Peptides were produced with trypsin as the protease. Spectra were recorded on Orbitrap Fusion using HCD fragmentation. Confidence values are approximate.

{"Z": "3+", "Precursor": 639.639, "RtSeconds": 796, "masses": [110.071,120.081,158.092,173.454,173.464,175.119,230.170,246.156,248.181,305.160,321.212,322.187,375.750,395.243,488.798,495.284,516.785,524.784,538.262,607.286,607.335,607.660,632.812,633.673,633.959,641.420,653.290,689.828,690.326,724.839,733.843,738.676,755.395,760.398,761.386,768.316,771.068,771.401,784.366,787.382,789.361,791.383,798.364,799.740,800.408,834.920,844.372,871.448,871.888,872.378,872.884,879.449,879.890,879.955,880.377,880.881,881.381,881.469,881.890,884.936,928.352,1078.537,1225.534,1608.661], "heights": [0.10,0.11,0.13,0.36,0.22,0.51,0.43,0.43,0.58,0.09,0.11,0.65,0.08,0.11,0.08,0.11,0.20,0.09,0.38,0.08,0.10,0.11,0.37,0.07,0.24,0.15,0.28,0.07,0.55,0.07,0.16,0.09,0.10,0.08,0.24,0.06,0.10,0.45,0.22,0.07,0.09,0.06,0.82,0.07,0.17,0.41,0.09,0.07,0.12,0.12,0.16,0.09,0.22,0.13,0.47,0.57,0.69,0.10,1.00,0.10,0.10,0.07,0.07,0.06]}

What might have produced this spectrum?
#1 [TMT6plex]-C[Carbamidomethyl]K[TMT6plex]NQC[Carbamidomethyl]DDSEFR (firm)

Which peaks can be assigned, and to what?
798.36 = b9²⁺, 322.19 = y2, 690.33 = b7²⁺, 175.12 = y1, 230.17 = whole tag, 538.26 = y4, 632.81 = b6²⁺, 653.29 = y5, 633.96 = prec-NH3³⁺, 733.84 = b8²⁺, 158.09 = y1-NH3, 495.28 = b4²⁺, 120.08 = imm(F), 928.35 = y7, 305.16 = y2-NH3, 789.36 = b9-H2O²⁺, 760.40 = internal K[TMT6plex]NQC[Carbamidomethyl], 724.84 = b8-H2O²⁺, 768.32 = y6

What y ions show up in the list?
y1, y2, y4, y5, y6 and y7.